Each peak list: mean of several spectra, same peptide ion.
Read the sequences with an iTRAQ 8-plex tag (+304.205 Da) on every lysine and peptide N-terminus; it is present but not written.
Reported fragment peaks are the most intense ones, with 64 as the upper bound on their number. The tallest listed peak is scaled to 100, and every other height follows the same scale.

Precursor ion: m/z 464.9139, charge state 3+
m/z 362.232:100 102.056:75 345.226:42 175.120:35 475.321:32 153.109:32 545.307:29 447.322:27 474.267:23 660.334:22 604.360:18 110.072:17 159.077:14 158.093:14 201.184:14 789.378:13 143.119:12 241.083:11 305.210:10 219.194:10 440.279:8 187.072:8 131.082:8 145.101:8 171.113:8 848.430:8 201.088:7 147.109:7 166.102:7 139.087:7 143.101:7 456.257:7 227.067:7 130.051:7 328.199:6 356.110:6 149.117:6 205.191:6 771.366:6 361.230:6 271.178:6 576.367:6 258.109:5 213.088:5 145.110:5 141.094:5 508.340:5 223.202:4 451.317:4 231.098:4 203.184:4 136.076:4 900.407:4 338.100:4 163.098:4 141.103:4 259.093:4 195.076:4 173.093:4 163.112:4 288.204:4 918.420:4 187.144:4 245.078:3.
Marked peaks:
m/z 175.120: y1
m/z 288.204: y2
m/z 345.226: y3
m/z 474.267: y4
m/z 545.307: y5
m/z 660.334: y6
m/z 789.378: y7
m/z 918.420: y8
m/z 362.232: b1
m/z 475.321: b2
m/z 604.360: b3
m/z 848.430: b5
m/z 158.093: y1-NH3
m/z 271.178: y2-NH3
m/z 328.199: y3-NH3
m/z 456.257: y4-H2O
m/z 771.366: y7-H2O
m/z 900.407: y8-H2O
m/z 447.322: a2
m/z 576.367: a3
m/z 143.119: internal GL-CO
m/z 159.077: internal DA-CO
m/z 171.113: internal GL
m/z 173.093: internal AE-CO
m/z 187.072: internal DA
m/z 201.088: internal AE
m/z 227.067: internal ED-H2O
m/z 231.098: internal EE-CO
m/z 241.083: internal EE-H2O
m/z 245.078: internal ED
m/z 258.109: internal AEG
m/z 259.093: internal EE
m/z 102.056: Imm-E
m/z 305.210: tag ion
Candidate: GLEEDAEGLR (firm)
Intensity explained: 73%
Organism: Escherichia coli

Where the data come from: Biological source: Escherichia coli. Fragmentation type: HCD.